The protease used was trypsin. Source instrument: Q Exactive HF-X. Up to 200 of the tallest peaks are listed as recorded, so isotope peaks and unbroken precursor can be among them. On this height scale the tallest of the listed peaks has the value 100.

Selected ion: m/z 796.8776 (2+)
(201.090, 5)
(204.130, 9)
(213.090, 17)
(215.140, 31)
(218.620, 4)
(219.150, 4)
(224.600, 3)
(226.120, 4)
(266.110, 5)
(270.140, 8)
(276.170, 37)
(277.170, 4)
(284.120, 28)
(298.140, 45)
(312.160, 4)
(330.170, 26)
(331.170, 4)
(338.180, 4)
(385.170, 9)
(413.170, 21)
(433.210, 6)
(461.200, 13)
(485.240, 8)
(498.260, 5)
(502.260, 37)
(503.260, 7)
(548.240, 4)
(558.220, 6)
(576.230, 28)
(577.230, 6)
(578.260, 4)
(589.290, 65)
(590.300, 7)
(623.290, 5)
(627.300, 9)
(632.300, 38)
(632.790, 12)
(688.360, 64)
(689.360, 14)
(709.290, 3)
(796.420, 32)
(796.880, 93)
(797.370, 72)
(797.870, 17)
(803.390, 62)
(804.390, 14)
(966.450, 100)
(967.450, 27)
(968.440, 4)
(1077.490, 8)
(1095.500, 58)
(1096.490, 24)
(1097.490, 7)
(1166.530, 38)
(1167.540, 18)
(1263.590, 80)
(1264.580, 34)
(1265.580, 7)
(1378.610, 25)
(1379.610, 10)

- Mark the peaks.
  276.170 y2 +TR, 502.260 y4 +PE, 589.290 y5 +S, 688.360 y6 +V, 803.390 y7 +D, 966.450 y8 +Y, 1095.500 y9 +E, 1166.530 y10 +A, 1263.590 y11 +P, 632.300 y11^2, 1378.610 y12 +D, 215.140 b2 +TL, 330.170 b3 +D, 498.260 b5 +PA, 627.300 b6 +E, 485.240 y4-17, 1077.490 y9-18, 623.290 y11-18^2, 312.160 b3-18, 796.880 precursor^2, 298.140 int PAE, 413.170 int DPAE, 576.230 int PAEYD, 331.170 b3 iso1, 503.260 y4 iso1, 577.230 int PAEYD iso1, 689.360 y6 iso1, 804.390 y7 iso1, 967.450 y8 iso1, 1167.540 y10 iso1, 1379.610 y12 iso1

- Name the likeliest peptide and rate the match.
  TLDPAEYDVSPETR 99%

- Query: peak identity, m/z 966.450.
  Identity of m/z 966.450: y8 - the last 8 residues (YDVSPETR), charge 1+.

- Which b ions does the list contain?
  b2, b3, b5 and b6.

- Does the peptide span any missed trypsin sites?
  There are none.